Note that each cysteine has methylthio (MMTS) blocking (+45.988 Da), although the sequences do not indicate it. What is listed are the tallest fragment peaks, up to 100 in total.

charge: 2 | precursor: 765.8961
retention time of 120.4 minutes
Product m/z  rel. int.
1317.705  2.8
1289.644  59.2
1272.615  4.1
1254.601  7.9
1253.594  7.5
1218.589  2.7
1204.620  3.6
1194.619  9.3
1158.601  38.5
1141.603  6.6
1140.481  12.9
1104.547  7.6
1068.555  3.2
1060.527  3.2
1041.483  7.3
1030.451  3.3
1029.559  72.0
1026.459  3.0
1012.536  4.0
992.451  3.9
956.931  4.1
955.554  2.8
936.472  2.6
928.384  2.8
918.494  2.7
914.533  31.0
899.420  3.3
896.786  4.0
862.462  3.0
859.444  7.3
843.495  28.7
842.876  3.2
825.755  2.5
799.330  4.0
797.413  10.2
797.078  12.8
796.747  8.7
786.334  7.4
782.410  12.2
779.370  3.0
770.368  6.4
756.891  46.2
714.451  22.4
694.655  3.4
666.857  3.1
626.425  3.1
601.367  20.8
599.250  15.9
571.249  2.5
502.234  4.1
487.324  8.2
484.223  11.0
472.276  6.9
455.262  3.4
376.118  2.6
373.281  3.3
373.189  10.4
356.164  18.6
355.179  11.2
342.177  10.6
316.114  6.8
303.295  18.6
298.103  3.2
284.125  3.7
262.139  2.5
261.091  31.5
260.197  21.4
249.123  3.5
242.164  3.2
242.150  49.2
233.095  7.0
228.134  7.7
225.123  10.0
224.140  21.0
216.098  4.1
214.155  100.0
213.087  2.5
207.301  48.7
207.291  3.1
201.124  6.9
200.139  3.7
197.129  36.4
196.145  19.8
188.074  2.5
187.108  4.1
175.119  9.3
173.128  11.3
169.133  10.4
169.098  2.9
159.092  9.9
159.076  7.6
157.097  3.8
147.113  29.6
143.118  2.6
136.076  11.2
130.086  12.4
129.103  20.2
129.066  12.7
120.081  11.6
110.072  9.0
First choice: QIMEN[Deamidated]AEINNIIK, almost certain
Modifications: deamidation on N5 | Elemental formula: C65H111N17O23S | Theoretical neutral mass: 1529.7759 Da | Precursor mass error: +1.1 ppm | Cleavages seen: 11 of 12 | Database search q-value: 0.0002 | Stretches of unproven order: Q1-I2
Assigned peaks: 147.113 is y1 +K, 260.197 is y2 +I, 373.281 is y3 +I, 487.324 is y4 +N, 601.367 is y5 +N, 714.451 is y6 +I, 843.495 is y7 +E, 914.533 is y8 +A, 1029.559 is y9 +N[Deamidated], 1158.601 is y10 +E, 1289.644 is y11 +M, 242.150 is b2 +QI, 373.189 is b3 +M, 502.234 is b4 +E, 129.103 is y1-H2O, 130.086 is y1-NH3, 1012.536 is y9-NH3, 1272.615 is y11-NH3, 224.140 is b2-H2O, 225.123 is b2-NH3, 355.179 is b3-H2O, 356.164 is b3-NH3, 484.223 is b4-H2O, 599.250 is b5-H2O, 799.330 is b7-H2O, 1026.459 is b9-H2O, 1253.594 is b11-H2O, 214.155 is a2, 756.891 is p-H2O(2+), 200.139 is internal IN-CO, 228.134 is internal IN, 233.095 is internal ME-CO, 261.091 is internal ME, 298.103 is internal EN[Deamidated]A-H2O, 316.114 is internal EN[Deamidated]A, 342.177 is internal INN, 376.118 is internal MEN[Deamidated], 455.262 is internal INNI, 1254.601 is b11-H2O iso1

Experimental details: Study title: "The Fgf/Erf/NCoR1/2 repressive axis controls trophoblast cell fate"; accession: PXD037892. Sample source (organism): Mus musculus. Experimental condition: strain: TSGFP trophoblast stem cell line; material: trophoblast stem cells; genotype: Tbl1x-3xFlag overexpression; treatment: PD0325901; dose: 3 µM; extract: anti-FLAG co-immunoprecipitation of nuclear extract, on-bead digest; method: Q Exactive HF. Enzyme used for proteolysis: trypsin. Fragmentation was done with HCD.